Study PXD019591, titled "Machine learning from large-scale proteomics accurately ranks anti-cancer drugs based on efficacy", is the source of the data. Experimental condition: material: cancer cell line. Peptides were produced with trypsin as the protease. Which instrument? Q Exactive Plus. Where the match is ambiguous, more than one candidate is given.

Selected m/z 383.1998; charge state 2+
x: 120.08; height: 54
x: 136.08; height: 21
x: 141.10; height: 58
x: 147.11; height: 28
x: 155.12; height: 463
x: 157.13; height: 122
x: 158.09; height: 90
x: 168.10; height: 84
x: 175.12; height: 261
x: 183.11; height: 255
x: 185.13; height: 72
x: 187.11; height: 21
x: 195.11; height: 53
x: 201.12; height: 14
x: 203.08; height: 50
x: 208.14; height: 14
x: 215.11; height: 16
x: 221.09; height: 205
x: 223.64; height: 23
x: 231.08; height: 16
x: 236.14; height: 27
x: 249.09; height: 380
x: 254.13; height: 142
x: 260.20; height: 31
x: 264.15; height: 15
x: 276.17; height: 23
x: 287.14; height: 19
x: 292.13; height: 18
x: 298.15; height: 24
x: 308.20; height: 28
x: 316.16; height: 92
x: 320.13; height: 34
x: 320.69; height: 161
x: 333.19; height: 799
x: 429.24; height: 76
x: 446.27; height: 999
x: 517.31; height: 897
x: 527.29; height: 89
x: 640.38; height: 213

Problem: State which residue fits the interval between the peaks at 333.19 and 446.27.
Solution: Peak-to-peak difference 113.08; matches leucine or isoleucine (L/I), residue mass 113.08.

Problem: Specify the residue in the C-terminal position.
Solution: Arginine, written R.

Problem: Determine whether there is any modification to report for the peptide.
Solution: Yes. To be listed: oxidation on M1.

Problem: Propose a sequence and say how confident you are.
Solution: M(ox)TALSAR
P(correct): 0.95
Close rivals: nothing close

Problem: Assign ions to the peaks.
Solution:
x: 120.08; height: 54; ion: unassigned
x: 136.08; height: 21; ion: unassigned
x: 141.10; height: 58; ion: unassigned
x: 147.11; height: 28; ion: unassigned
x: 155.12; height: 463; ion: unassigned
x: 157.13; height: 122; ion: int. AL-CO
x: 158.09; height: 90; ion: y1-NH3
x: 168.10; height: 84; ion: unassigned
x: 175.12; height: 261; ion: y1
x: 183.11; height: 255; ion: int. LS-H2O
x: 185.13; height: 72; ion: int. AL
x: 187.11; height: 21; ion: unassigned
x: 195.11; height: 53; ion: unassigned
x: 201.12; height: 14; ion: int. LS
x: 203.08; height: 50; ion: unassigned
x: 208.14; height: 14; ion: unassigned
x: 215.11; height: 16; ion: unassigned
x: 221.09; height: 205; ion: a2
x: 223.64; height: 23; ion: y4 2+
x: 231.08; height: 16; ion: b2-H2O
x: 236.14; height: 27; ion: unassigned
x: 249.09; height: 380; ion: b2
x: 254.13; height: 142; ion: unassigned
x: 260.20; height: 31; ion: unassigned
x: 264.15; height: 15; ion: unassigned
x: 276.17; height: 23; ion: unassigned
x: 287.14; height: 19; ion: unassigned
x: 292.13; height: 18; ion: a3
x: 298.15; height: 24; ion: unassigned
x: 308.20; height: 28; ion: unassigned
x: 316.16; height: 92; ion: y3-NH3
x: 320.13; height: 34; ion: b3
x: 320.69; height: 161; ion: unassigned
x: 333.19; height: 799; ion: y3
x: 429.24; height: 76; ion: y4-NH3
x: 446.27; height: 999; ion: y4
x: 517.31; height: 897; ion: y5
x: 527.29; height: 89; ion: unassigned
x: 640.38; height: 213; ion: unassigned